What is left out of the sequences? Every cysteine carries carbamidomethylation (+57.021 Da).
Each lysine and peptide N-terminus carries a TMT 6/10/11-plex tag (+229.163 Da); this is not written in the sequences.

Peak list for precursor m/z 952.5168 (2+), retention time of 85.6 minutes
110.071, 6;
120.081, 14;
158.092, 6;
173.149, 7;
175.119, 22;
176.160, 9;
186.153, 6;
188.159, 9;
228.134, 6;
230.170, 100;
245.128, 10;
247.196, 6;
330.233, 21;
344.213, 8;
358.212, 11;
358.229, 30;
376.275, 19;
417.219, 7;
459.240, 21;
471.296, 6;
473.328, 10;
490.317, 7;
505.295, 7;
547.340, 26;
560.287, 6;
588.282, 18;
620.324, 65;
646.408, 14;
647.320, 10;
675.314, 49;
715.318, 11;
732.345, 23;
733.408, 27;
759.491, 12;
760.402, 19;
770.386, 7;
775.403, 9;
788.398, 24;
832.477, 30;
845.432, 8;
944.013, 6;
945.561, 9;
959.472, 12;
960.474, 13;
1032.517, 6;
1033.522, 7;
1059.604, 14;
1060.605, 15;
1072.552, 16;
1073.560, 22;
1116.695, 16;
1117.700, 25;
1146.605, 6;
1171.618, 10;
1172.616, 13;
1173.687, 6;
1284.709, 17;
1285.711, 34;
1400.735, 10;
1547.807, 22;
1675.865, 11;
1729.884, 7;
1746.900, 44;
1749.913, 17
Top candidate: QFDLVINLPMSGGGAR (prob. 99%)
Mods: only the fixed ones | Calculated monoisotopic mass: 1903.0189 Da | Share of listed intensity explained: 46% | Backbone bonds with an ion: 10 of 15 | Precursor neutral mass: 1903.019 Da
Assignments: {"120.081": "F immonium", "158.092": "y1-NH3", "175.119": "y1", "230.170": "intact tag", "330.233": "a1", "358.229": "b1", "417.219": "y5", "505.295": "b2", "620.324": "b3", "715.318": "y8-NH3", "732.345": "y8", "733.408": "b4", "832.477": "b5", "845.432": "y9", "945.561": "b6", "959.472": "y10", "960.474": "y10 13C", "1059.604": "b7", "1060.605": "b7 13C", "1072.552": "y11", "1171.618": "y12", "1172.616": "y12 13C", "1284.709": "y13"}

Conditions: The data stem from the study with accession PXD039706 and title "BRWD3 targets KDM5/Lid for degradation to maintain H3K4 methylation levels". The sample derives from Drosophila melanogaster. Sample conditions: material: embryos; time: 18-24 h after egg laying; extract: anti-HA immunoprecipitation; mixed conditions: BRWD3-HA IP and Oregon-R control IP, 3 replicates each. Digestion was done with trypsin. Fragment spectra were generated by HCD and measured on Orbitrap Fusion.